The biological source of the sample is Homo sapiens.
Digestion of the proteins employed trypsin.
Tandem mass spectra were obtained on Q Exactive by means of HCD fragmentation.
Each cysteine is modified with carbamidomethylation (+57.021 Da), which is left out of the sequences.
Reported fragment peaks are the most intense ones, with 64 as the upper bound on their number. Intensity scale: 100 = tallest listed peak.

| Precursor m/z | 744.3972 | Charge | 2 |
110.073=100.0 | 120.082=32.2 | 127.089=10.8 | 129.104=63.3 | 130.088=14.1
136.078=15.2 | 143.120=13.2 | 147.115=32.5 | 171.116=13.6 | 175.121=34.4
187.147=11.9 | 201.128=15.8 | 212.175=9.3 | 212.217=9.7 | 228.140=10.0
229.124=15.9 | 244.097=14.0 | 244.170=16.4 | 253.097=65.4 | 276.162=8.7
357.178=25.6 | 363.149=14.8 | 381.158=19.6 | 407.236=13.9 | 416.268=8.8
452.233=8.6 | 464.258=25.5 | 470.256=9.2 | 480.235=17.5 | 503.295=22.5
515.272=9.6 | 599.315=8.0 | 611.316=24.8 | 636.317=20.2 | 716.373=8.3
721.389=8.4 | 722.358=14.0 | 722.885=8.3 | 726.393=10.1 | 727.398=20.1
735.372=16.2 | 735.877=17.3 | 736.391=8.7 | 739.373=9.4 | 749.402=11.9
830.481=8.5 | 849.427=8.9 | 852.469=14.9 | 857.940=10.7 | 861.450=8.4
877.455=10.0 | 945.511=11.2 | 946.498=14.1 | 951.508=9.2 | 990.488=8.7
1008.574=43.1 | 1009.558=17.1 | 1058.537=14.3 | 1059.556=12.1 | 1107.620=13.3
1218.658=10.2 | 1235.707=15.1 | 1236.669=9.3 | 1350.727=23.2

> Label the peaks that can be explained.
{"147.115": "y1 +K", "407.236": "y3 +PY", "464.258": "y4 +G", "611.316": "y5 +F", "739.373": "y6 +Q", "852.469": "y7 +I", "1008.574": "y9 +GV", "1107.620": "y10 +V", "1235.707": "y11 +Q", "1350.727": "y12 +D", "253.097": "b2 +HD", "381.158": "b3 +Q", "480.235": "b4 +V", "636.317": "b6 +GV", "749.402": "b7 +I", "877.455": "b8 +Q", "129.104": "y1-H2O", "130.088": "y1-NH3", "722.358": "y6-NH3", "1218.658": "y11-NH3", "363.149": "b3-H2O", "452.233": "a4", "735.372": "p-H2O++", "735.877": "p-NH3++", "244.097": "int(DQ)", "110.073": "immonium H", "120.082": "immonium F", "136.078": "immonium Y"}

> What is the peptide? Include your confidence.
#1 HDQVGVIQFGPYK | 99%

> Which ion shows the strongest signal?
Ion immonium H is the peak at m/z 110.073: the immonium ion of histidine.

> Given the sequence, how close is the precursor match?
Calculated m/z 744.3857 implies an error of +15.4 ppm.